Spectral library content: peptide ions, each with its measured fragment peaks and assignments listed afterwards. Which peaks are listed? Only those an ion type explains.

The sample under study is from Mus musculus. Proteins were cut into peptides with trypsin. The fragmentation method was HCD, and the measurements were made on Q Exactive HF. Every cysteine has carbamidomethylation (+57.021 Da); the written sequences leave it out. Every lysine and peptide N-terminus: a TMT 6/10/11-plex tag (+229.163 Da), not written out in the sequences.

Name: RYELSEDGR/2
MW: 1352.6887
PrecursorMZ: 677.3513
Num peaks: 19
136.076 70 immonium Y
157.108 25 y1-H2O
158.092 135 y1-NH3
175.119 125 y1
215.114 118 y2-NH3
230.170 267 cleaved tag
232.141 999 y2
293.113 29 int. YE
347.167 63 y3
386.271 36 b1
650.382 26 a3
661.351 151 b3-NH3
774.435 70 b4-NH3
861.469 20 b5-NH3
968.429 40 y8
979.541 35 a6
1007.538 54 b6
1105.534 77 b7-NH3
1122.561 108 b7
Chance of being right: 98%

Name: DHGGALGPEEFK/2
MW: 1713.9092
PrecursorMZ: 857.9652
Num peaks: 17
230.170 999 cleaved tag
323.146 80 int. HGGA
345.197 563 b1
376.276 253 y1
454.261 110 a2
482.255 82 b2
523.344 276 y2
596.298 209 b4
639.341 200 a5
652.386 75 y3
667.337 413 b5
752.427 69 a6
780.420 178 b6
837.442 80 b7
878.481 85 y5
935.501 303 y6
1233.666 171 y10
Chance of being right: 99%

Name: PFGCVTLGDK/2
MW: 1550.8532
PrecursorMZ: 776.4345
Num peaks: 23
230.170 999 cleaved tag
376.275 448 y1
446.296 139 a2
474.292 113 b2
491.302 57 y2
531.313 89 b3
548.323 170 y3
661.408 87 y4
663.349 144 a4
691.343 205 b4
762.416 89 a5
762.455 121 y5
790.412 99 b5
861.524 35 y6
863.463 29 a6
873.448 34 b6-H2O
891.459 128 b6
976.550 32 a7
986.535 25 b7-H2O
1004.543 50 b7
1061.563 28 b8
1078.577 54 y8
1176.592 70 b9
Chance of being right: 99%

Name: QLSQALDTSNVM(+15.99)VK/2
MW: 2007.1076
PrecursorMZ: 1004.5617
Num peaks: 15
230.170 999 cleaved tag
330.234 331 a1
358.228 507 b1
376.275 430 y1
443.318 79 a2
471.313 305 b2
475.344 126 y2
558.346 83 b3
558.381 150 y3-CH4SO
668.394 69 b4-H2O
686.403 316 b4
757.443 250 b5
870.526 95 b6
959.572 66 y7-CH4SO
985.550 149 b7
Chance of being right: 99%